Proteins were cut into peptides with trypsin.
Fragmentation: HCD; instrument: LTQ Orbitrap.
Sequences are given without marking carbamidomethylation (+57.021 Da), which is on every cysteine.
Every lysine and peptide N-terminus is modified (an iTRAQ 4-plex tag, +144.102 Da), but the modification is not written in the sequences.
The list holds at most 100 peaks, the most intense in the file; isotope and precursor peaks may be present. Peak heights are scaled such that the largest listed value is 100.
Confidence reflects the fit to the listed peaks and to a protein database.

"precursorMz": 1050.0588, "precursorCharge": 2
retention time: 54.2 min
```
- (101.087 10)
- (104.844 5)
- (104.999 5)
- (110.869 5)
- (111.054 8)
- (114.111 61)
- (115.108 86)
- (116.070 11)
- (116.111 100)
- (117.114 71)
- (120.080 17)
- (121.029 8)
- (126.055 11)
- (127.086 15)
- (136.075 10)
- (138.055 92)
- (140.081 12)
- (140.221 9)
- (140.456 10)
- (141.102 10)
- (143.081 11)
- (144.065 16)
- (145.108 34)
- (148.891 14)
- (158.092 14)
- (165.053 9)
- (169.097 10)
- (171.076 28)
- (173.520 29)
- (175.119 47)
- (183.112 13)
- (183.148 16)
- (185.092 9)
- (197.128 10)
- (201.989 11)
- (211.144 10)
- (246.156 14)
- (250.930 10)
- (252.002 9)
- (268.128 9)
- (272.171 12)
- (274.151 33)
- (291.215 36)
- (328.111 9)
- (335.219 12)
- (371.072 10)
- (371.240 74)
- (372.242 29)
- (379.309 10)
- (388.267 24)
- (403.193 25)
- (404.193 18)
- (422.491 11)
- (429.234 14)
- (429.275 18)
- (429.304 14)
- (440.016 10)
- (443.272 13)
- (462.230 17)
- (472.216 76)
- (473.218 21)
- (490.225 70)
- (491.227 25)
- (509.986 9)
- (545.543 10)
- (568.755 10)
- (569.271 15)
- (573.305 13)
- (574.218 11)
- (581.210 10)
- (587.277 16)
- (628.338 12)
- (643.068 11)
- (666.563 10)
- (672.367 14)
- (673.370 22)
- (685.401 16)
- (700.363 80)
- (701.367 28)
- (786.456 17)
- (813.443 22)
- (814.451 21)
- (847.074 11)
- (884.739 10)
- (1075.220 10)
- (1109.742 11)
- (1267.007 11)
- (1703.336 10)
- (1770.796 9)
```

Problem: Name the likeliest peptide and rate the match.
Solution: EESPLLIGQQSTVSDVPR
Estimated confidence: 99%
Runners-up: n/a

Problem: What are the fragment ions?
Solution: reporter = 114.11, reporter = 115.11, reporter = 116.11, reporter = 117.11, intact tag = 145.11, y1-NH3 = 158.09, y1 = 175.12, a1 = 246.16, y2 = 272.17, b1 = 274.15, y3 = 371.24, y3 isotope = 372.24, b2 = 403.19, a3 = 462.23, b3-H2O = 472.22, b3-H2O isotope = 473.22, b3 = 490.23, b3 isotope = 491.23, b4-H2O = 569.27, b4 = 587.28, y6 = 672.37, b5 = 700.36, b5 isotope = 701.37, b6 = 813.44, b6 isotope = 814.45

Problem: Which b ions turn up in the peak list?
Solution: b1, b2, b3, b4, b5 and b6.